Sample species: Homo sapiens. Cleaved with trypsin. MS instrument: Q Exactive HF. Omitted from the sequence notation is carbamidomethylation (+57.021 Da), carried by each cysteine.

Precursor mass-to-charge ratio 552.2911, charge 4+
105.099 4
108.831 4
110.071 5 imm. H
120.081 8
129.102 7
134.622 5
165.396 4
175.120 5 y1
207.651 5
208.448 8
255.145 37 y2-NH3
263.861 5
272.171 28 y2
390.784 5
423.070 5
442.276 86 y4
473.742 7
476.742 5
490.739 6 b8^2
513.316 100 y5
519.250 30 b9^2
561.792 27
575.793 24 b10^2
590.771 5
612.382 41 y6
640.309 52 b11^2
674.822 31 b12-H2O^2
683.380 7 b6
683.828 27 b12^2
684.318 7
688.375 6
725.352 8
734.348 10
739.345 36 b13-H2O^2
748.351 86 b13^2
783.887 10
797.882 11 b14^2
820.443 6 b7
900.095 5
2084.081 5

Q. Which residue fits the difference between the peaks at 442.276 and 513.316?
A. Observed difference: 71.040. Matching residue: alanine (A). Residue mass: 71.037.

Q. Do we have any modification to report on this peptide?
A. No modification to report.

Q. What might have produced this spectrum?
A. ILRGQDHCGIESEVVAGIPR
Reliability: very high

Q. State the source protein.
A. Cathepsin B (CTSB, P07858), residues 312 to 331.